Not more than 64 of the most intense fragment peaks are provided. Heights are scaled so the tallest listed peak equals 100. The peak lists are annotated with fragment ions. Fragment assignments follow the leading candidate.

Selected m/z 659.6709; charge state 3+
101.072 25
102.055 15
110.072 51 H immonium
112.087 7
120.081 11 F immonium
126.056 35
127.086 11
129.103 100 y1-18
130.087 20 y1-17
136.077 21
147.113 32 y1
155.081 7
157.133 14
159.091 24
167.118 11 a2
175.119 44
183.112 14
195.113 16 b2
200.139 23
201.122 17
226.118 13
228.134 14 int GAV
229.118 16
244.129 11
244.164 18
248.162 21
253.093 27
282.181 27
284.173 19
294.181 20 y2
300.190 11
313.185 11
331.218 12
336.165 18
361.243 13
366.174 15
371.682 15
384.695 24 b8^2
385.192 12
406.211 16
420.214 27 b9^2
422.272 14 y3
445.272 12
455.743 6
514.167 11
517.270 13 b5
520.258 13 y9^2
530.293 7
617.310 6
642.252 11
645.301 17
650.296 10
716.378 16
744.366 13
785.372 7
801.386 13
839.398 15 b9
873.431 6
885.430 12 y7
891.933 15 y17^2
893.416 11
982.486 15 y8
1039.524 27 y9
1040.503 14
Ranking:
1. PPPPQHGGAVGPSNFDKFK - 0.99
Molecular formula: C91H133N25O25 | Theoretical neutral mass: 1975.9904 Da | Error: +0.2 ppm | Cleavages seen: 10 of 18 | Source protein: Mitochondrial genome maintenance protein Mgr2 (NCU00527, Q7SDL7) | Location: 2-20 | Taxon: Neurospora crassa | Stretches of unproven order: P3-Q5, H6-G8, S13-D16

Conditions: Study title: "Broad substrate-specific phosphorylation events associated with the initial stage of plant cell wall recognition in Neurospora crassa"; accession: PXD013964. The sample was prepared from Neurospora crassa. Recorded for this sample: strain: FGSC 2489; genotype: wild type; medium: Vogel's salts, pre-grown on 2% sucrose; treatment: cellobiose; dose: 0.5%; time: 2 minute. For digestion, trypsin was used. Instrument of acquisition: Q Exactive.